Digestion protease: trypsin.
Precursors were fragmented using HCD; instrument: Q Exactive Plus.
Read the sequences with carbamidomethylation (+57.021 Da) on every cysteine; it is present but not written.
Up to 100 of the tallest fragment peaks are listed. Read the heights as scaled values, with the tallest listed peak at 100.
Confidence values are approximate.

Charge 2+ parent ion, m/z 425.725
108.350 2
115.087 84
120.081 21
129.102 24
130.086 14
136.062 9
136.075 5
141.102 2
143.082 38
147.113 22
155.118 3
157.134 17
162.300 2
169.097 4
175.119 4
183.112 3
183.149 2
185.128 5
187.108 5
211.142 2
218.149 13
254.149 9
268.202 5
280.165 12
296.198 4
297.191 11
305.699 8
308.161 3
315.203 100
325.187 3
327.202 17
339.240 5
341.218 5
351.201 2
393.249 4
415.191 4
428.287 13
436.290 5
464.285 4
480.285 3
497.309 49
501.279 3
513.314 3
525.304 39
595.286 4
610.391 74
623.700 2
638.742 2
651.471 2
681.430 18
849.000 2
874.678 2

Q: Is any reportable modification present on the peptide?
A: Yes, record phosphorylation on S4.

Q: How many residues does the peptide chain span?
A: Its length is 8 residues.

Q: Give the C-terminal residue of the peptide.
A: Lysine, written K.

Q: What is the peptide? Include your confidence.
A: AALS(+79.97)LPAK (99%)

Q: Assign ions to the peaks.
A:
- 315.203: y3
- 115.087: a2
- 610.391: y6-H3PO4
- 497.309: y5-H3PO4
- 143.082: b2
- 129.102: y1-H2O
- 147.113: y1
- 681.430: y7-H3PO4
- 157.134: internal AL-CO
- 130.086: y1-NH3
- 428.287: y4
- 218.149: y2
- 297.191: y3-H2O
- 305.699: y6-H3PO4(2+)
- 185.128: internal AL
- 341.218: y7-H3PO4(2+)
- 169.097: internal PA
- 595.286: y5
- 325.187: b4-H3PO4
- 211.142: internal LP
- 141.102: internal PA-CO
- 183.149: internal LP-CO

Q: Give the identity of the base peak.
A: You are looking at y3 at m/z 315.203, which corresponds to the last 3 residues (PAK), charge 1+.

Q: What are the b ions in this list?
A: b2.